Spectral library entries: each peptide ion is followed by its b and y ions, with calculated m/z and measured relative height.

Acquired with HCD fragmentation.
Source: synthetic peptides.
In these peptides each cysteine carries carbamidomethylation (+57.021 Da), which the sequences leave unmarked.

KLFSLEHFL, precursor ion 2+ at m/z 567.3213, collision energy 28
132.102 23 y_1
242.186 198 b_2
279.170 453 y_2
389.255 105 b_3
416.229 349 y_3
428.240 999 b_7^2
446.732 23 y_7^2
476.287 23 b_4
501.774 558 b_8^2
545.272 139 y_4
589.371 58 b_5
658.356 93 y_5
718.413 267 b_6
745.388 302 y_6
855.472 616 b_7
892.456 906 y_7
1002.541 23 b_8
1005.540 418 y_8

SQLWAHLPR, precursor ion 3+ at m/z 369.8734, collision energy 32
175.119 270 y_1
216.098 310 b_2
261.661 709 y_4^2
272.172 999 y_2
297.180 350 y_5^2
329.182 20 b_3
385.256 639 y_3
390.219 280 y_6^2
446.761 80 y_7^2
522.315 619 y_4
593.352 929 y_5
779.431 190 y_6

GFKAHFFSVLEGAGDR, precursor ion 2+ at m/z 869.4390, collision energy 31
175.119 250 y_1
205.097 30 b_2
333.192 60 b_3
347.167 30 y_3
404.229 440 b_4
475.226 330 y_5
541.288 320 b_5
604.269 140 y_6
667.828 340 y_12^2
688.357 260 b_6
703.347 140 y_13^2
717.353 180 y_7
767.394 230 y_14^2
816.421 130 y_8
835.425 120 b_7
903.453 470 y_9
1021.525 80 b_9
1050.521 939 y_10
1134.609 30 b_10
1197.590 999 y_11
1263.652 70 b_11
1334.649 549 y_12
1405.686 240 y_13

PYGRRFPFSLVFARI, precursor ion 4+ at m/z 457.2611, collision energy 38
132.102 30 y_1
253.658 30 y_4^2
261.123 30 b_2
288.203 40 y_2
292.161 20 b_7^3
315.677 50 b_5^2
341.184 30 b_8^3
359.240 340 y_3
370.194 20 b_9^3
389.211 30 b_6^2
437.738 30 b_7^2
506.309 999 y_4
511.272 150 b_8^2
554.788 609 b_9^2
605.377 220 y_5
611.330 180 b_10^2
660.864 20 b_11^2
805.493 10 y_7
1108.569 20 b_9

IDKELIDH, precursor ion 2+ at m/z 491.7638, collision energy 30
156.077 829 y_1
229.118 270 b_2
271.104 500 y_2
357.213 90 b_3
377.708 979 y_6^2
384.188 260 y_3
435.222 999 y_7^2
486.256 360 b_4
497.272 460 y_4
599.340 360 b_5
626.314 599 y_5
754.409 539 y_6
827.451 130 b_7
869.436 599 y_7